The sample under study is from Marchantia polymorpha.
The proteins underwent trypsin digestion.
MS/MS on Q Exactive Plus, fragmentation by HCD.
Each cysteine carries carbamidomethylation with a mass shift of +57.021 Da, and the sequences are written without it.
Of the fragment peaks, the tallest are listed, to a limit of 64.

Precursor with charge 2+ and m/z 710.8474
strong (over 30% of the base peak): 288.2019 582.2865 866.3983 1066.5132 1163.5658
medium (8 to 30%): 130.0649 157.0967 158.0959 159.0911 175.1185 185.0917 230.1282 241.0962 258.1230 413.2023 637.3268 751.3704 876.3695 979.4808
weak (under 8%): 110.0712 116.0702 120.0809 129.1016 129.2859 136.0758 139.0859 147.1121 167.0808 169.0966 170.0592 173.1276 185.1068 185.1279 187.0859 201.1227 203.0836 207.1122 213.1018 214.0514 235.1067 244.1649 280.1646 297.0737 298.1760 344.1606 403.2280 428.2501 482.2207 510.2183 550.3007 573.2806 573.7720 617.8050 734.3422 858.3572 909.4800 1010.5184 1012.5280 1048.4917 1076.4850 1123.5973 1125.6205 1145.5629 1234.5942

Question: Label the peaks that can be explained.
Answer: 175.1185 y1 +R, 288.2019 y2 +L, 403.2280 y3 +D, 550.3007 y4 +F, 637.3268 y5 +S, 751.3704 y6 +N, 866.3983 y7 +D, 979.4808 y8 +L, 1066.5132 y9 +S, 1163.5658 y10 +P, 582.2865 y10^2+, 1234.5942 y11 +A, 617.8050 y11^2+, 258.1230 b2 +WA, 734.3422 y6-NH3, 1145.5629 y10-H2O, 573.2806 y10-H2O^2+, 573.7720 y10-NH3^2+, 230.1282 a2, 157.0967 int PS-CO, 167.0808 int PS-H2O, 169.0966 int AP, 173.1276 int SL-CO, 185.0917 int PS, 201.1227 int SL, 207.1122 int SF-CO, 235.1067 int SF, 280.1646 int PSL-H2O, 298.1760 int PSL, 413.2023 int PSLD, 120.0809 immonium F, 159.0911 immonium W

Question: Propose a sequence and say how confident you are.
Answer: WAPSLDNSFDLR
Reliability: almost certain

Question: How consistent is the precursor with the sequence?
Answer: Theoretical m/z = 710.8464, thus error = +1.4 ppm.